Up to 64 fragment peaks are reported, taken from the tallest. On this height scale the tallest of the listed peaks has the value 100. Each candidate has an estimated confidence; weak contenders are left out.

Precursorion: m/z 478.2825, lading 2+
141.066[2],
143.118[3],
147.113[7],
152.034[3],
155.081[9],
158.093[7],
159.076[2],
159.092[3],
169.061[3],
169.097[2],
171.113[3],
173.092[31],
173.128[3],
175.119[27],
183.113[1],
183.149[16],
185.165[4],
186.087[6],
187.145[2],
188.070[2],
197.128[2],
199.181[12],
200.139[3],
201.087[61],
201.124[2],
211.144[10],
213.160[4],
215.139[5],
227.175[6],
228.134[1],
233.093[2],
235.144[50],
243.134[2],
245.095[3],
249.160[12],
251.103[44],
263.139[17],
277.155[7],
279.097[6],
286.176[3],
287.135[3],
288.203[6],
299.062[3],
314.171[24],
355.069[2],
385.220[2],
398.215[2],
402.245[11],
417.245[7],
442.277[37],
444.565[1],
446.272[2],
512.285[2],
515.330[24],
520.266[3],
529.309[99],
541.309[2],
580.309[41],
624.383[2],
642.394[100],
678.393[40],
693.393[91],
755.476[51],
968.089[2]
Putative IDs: {"AEILSPLGR": 0.98}
Modified residues: none | Formula: C42H74N12O13 | Precursor mass error: +0.6 ppm | Intensity explained: 54% | Cleavages seen: 5 of 8 | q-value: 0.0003 | Observed mass: 954.550 Da | Order taken from the database: A1-E2, P6-G8
Fragment ions: 143.118 [internal-LG-CO], 158.093 [y1-NH3+], 171.113 [internal-LG], 173.092 [a2+], 173.128 [internal-LS-CO], 175.119 [y1+], 183.113 [internal-LS-H2O], 183.149 [internal-PL-CO], 199.181 [internal-IL-CO], 201.087 [b2+], 201.124 [internal-LS], 211.144 [internal-PL], 215.139 [internal-EI-CO], 227.175 [internal-IL], 243.134 [internal-EI], 286.176 [a3+], 314.171 [b3+], 442.277 [y4+], 512.285 [y5-NH3+], 529.309 [y5+], 624.383 [y6-H2O+], 642.394 [y6+], 755.476 [y7+]

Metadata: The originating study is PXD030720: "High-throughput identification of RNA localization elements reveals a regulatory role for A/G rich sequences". Sample species: Mus musculus. The sample was digested using trypsin. Spectra were acquired on Q Exactive HF. The software merged each recognised isotope cluster into one peak at charge 1.